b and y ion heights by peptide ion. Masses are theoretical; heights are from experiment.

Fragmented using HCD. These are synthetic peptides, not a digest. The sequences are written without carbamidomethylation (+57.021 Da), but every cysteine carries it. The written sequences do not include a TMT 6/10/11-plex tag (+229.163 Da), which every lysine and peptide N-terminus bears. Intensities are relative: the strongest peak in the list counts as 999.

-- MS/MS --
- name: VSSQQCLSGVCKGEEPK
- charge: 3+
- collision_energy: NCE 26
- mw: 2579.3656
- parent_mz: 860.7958
1821.960 = 32 (y12)
1792.945 = 16 (b12)
1661.930 = 16 (y11)
1548.846 = 63 (y10)
1461.814 = 63 (y9)
1435.687 = 48 (b11)
1305.724 = 143 (y7)
1275.656 = 127 (b10)
1176.588 = 254 (b9)
1145.693 = 63 (y6)
1126.574 = 333 (y16++)
1119.567 = 127 (b8)
1103.056 = 16 (b16++)
1083.058 = 79 (y15++)
1054.529 = 317 (b15++)
1039.542 = 63 (y14++)
1032.535 = 174 (b7)
990.008 = 190 (b14++)
975.513 = 111 (y13++)
925.487 = 48 (b13++)
919.451 = 222 (b6)
911.484 = 127 (y12++)
896.976 = 95 (b12++)
831.468 = 127 (y11++)
788.435 = 317 (y5)
774.926 = 159 (y10++)
759.420 = 222 (b5)
731.414 = 285 (y4)
702.900 = 48 (y8++)
653.365 = 206 (y7++)
631.361 = 206 (b4)
602.371 = 159 (y3)
573.350 = 95 (y6++)
503.303 = 111 (b3)
473.328 = 999 (y2)
416.271 = 190 (b2)
376.276 = 127 (y1)
329.239 = 365 (b1)

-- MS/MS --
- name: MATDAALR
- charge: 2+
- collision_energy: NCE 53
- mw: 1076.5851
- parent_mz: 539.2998
790.397 = 10 (b6)
719.360 = 110 (b5)
717.389 = 10 (y7)
648.322 = 779 (b4)
545.304 = 20 (y5)
533.295 = 70 (b3)
432.248 = 160 (b2)
430.277 = 300 (y4)
361.211 = 260 (b1)
359.240 = 40 (y3)
288.203 = 60 (y2)
175.119 = 999 (y1)

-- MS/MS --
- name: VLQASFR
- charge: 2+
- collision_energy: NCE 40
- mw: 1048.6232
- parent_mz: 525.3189
728.450 = 430 (b5)
721.399 = 490 (y6)
641.418 = 519 (b4)
608.315 = 190 (y5)
570.381 = 889 (b3)
480.257 = 150 (y4)
442.323 = 649 (b2)
409.219 = 80 (y3)
329.239 = 699 (b1)
322.187 = 100 (y2)
175.119 = 999 (y1)

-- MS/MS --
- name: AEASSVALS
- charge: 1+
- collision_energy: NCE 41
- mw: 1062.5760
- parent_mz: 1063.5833
845.457 = 130 (b7)
774.419 = 240 (b6)
675.351 = 859 (b5)
588.319 = 739 (b4)
501.287 = 549 (b3)
430.250 = 999 (b2)
301.207 = 450 (b1)

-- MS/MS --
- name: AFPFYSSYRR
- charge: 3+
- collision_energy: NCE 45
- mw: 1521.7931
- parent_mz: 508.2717
1075.532 = 10 (y8)
978.479 = 10 (y7)
831.411 = 20 (y6)
692.397 = 80 (b4)
668.347 = 30 (y5)
581.315 = 10 (y4)
545.328 = 50 (b3)
538.270 = 60 (y8++)
489.743 = 20 (y7++)
448.276 = 999 (b2)
416.209 = 10 (y6++)
331.220 = 10 (y2)
301.207 = 559 (b1)
291.161 = 10 (y4++)
175.119 = 360 (y1)

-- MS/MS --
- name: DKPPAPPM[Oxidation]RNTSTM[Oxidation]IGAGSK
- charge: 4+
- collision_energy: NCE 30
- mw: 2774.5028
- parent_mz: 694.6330
904.963 = 83 (y15++)
761.472 = 83 (y6)
752.734 = 166 (b17+++)
729.055 = 250 (b16+++)
710.048 = 250 (b15+++)
672.353 = 666 (b14+++)
648.388 = 833 (y5)
603.645 = 166 (y15+++)
591.366 = 333 (y4)
532.829 = 83 (b6++)
520.329 = 749 (y3)
484.302 = 999 (b5++)
463.308 = 250 (y2)
400.258 = 166 (b3++)
376.276 = 166 (y1)
351.731 = 500 (b2++)
345.197 = 250 (b1)

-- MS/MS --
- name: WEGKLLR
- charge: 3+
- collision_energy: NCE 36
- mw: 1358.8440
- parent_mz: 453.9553
944.609 = 70 (y6)
815.566 = 40 (y5)
593.373 = 500 (b6++)
545.292 = 150 (b2)
536.831 = 929 (b5++)
480.289 = 909 (b4++)
472.808 = 160 (y6++)
416.250 = 110 (b1)
408.287 = 330 (y5++)
401.287 = 60 (y3)
288.203 = 50 (y2)
175.119 = 999 (y1)

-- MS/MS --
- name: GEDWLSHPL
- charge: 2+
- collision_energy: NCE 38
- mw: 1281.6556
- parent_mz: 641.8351
1054.516 = 60 (b7)
917.457 = 490 (b6)
830.425 = 340 (b5)
752.409 = 10 (y6)
717.341 = 380 (b4)
531.261 = 519 (b3)
527.761 = 60 (b7++)
453.246 = 20 (y4)
416.234 = 50 (b2)
366.214 = 50 (y3)
287.192 = 20 (b1)
229.155 = 999 (y2)

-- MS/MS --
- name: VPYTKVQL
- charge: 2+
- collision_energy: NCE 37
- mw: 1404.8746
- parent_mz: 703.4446
1077.651 = 529 (y7)
980.598 = 30 (y6)
817.534 = 70 (y5)
716.487 = 60 (y4)
690.402 = 20 (b4)
637.897 = 80 (b7++)
589.355 = 30 (b3)
573.868 = 90 (b6++)
539.329 = 50 (y7++)
524.334 = 90 (b5++)
426.291 = 20 (b2)
329.239 = 999 (b1)
260.160 = 10 (y2)

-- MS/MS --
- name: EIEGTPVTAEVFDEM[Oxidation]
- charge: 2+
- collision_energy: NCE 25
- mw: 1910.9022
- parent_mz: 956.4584
1502.794 = 180 (b12)
1355.726 = 509 (b11)
1256.657 = 450 (b10)
1127.615 = 320 (b9)
1056.578 = 340 (b8)
785.302 = 130 (y6)
759.409 = 999 (b5)
658.361 = 110 (b4)
656.260 = 230 (y5)
601.339 = 160 (b3)
557.191 = 819 (y4)
410.123 = 310 (y3)
295.096 = 490 (y2)
166.053 = 559 (y1)

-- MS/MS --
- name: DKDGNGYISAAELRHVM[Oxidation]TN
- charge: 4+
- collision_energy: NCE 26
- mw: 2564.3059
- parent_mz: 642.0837
778.076 = 400 (b17+++)
729.064 = 599 (b16+++)
696.041 = 400 (b15+++)
650.355 = 400 (b14+++)
604.819 = 999 (b7++)
523.288 = 200 (b6++)
409.245 = 200 (b3++)
234.108 = 400 (y2)
133.061 = 200 (y1)

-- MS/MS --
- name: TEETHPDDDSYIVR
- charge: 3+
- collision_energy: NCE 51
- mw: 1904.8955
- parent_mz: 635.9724
1079.500 = 44 (y9)
982.448 = 89 (y8)
867.421 = 111 (y7)
827.410 = 44 (b5)
752.394 = 133 (y6)
690.351 = 244 (b4)
637.367 = 377 (y5)
589.303 = 999 (b3)
550.335 = 44 (y4)
460.260 = 955 (b2)
387.271 = 67 (y3)
331.218 = 444 (b1)
274.187 = 133 (y2)
175.119 = 777 (y1)

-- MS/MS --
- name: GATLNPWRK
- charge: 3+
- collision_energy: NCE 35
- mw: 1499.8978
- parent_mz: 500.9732
969.536 = 20 (b7)
929.552 = 20 (y5)
815.509 = 50 (y4)
686.403 = 749 (b5)
607.864 = 70 (y8++)
572.345 = 999 (y7++)
563.322 = 100 (b8++)
532.377 = 50 (y2)
521.822 = 50 (y6++)
465.280 = 70 (y5++)
459.276 = 629 (b3)
408.258 = 180 (y4++)
376.276 = 679 (y1)
359.732 = 20 (y3++)
358.229 = 190 (b2)
287.192 = 100 (b1)
266.692 = 30 (y2++)